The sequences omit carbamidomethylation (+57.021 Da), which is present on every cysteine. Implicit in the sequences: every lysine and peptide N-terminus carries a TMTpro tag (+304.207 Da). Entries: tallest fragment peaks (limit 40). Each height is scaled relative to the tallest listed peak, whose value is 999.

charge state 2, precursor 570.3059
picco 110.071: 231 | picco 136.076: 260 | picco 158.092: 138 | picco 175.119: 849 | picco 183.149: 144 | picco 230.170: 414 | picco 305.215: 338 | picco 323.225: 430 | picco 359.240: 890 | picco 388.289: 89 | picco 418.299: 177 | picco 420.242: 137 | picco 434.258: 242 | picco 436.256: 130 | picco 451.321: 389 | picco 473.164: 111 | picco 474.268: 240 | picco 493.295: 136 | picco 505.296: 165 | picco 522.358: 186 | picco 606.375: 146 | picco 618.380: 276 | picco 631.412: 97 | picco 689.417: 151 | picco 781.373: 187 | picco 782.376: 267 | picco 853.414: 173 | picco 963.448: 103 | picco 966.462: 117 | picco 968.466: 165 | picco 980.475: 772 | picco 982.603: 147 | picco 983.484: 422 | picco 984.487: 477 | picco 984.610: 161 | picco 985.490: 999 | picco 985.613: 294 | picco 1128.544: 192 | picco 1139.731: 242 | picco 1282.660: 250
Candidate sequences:
#1 MTEDALR | confident
Theoretical neutral mass: 1138.5977 Da
Bonds covered: 4 of 6
Taxon: Mus musculus
Precursor neutral mass: 1138.597 Da
Assignments:
mz,ion
158.09,y1-NH3
175.12,y1
305.22,intact tag
359.24,y3
436.26,b1
474.27,y4
781.37,b4

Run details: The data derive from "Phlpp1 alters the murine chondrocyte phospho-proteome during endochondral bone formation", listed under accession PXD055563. This one is from Mus musculus. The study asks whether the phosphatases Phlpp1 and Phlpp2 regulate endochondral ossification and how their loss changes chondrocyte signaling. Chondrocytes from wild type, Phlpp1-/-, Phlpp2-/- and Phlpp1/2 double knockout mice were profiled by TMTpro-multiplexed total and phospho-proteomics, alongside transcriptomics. Enzymatic digestion was performed using trypsin. Data were collected on Orbitrap Fusion Lumos.